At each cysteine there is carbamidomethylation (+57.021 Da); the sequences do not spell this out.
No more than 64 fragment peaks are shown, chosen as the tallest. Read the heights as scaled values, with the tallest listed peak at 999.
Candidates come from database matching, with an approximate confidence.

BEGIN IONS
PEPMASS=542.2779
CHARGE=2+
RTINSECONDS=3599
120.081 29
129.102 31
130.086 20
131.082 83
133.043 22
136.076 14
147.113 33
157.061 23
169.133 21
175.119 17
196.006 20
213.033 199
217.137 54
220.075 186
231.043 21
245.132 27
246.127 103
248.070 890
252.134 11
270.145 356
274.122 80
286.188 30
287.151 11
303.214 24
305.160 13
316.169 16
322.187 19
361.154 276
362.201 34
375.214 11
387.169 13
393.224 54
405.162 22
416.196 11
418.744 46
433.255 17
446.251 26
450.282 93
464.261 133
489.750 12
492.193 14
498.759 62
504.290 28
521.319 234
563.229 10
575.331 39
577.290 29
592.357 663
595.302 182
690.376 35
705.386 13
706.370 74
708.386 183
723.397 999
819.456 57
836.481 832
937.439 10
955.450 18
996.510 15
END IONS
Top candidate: SCLMAAFRK
Match confidence: very strong, 99%
Formula: C46H78N14O12S2; Share of listed intensity explained: 77%; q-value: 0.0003; Protein: Ankyrin repeat domain-containing protein 17 isoform X1 (LOC113496677, A0A7E5VUF2); Protein's organism: Trichoplusia ni; Precursor neutral mass: 1082.541 Da
Labelled peaks: [(120.081, "F immonium"), (129.102, "y1-H2O"), (130.086, "y1-NH3"), (133.043, "C(cam) immonium"), (147.113, "y1"), (217.137, "internal-LM-CO"), (220.075, "a2"), (245.132, "internal-LM"), (246.127, "internal-CL-CO"), (248.070, "b2"), (274.122, "internal-CL"), (286.188, "y2-NH3"), (303.214, "y2"), (316.169, "internal-LMA"), (361.154, "b3"), (362.201, "y6^2+"), (375.214, "internal-AFR"), (405.162, "internal-CLM"), (418.744, "y7^2+"), (433.255, "y3-NH3"), (446.251, "internal-AAFR"), (450.282, "y3"), (492.193, "b4"), (498.759, "y8^2+"), (504.290, "y4-NH3"), (521.319, "y4"), (563.229, "b5"), (575.331, "y5-NH3"), (592.357, "y5"), (706.370, "y6-NH3"), (723.397, "y6"), (819.456, "y7-NH3"), (836.481, "y7"), (937.439, "b8"), (996.510, "y8")]

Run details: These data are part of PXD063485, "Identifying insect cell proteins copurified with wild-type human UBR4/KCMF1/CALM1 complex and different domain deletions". The origin of the sample is Trichoplusia ni. The sample: strain: High Five cells; material: purified recombinant human UBR4/KCMF1/CALM1 complex with copurified insect proteins; extract: HisTrap affinity and size-exclusion purification. Digest: trypsin. How were the spectra acquired? On Orbitrap Exploris 480, using HCD.